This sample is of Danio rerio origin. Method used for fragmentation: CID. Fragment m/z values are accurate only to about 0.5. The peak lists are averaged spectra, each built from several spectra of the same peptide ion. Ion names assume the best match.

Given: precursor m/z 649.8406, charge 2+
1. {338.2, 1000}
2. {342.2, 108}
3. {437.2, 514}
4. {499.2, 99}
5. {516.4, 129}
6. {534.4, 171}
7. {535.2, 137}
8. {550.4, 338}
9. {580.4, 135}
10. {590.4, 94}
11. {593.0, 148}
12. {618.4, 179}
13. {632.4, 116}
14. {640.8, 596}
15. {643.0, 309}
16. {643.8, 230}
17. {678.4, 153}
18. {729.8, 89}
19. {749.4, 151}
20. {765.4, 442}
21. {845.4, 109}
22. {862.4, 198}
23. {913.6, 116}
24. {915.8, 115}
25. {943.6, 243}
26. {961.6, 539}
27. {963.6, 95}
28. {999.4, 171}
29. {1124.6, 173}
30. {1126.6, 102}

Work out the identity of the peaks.
338.2 y2 +YR, 437.2 y3 +V, 550.4 y4 +L, 678.4 y5 +Q, 765.4 y6 +S, 999.4 y8 +SF, 534.4 b5, 749.4 b7 +SQ, 862.4 b8 +L, 961.6 b9 +V, 1124.6 b10 +Y, 845.4 b8-NH3, 943.6 b9-H2O, 640.8 p-H2O 2+

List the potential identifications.
GLESFSQLVYR [99%]

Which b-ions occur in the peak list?
b5, b7, b8, b9 and b10.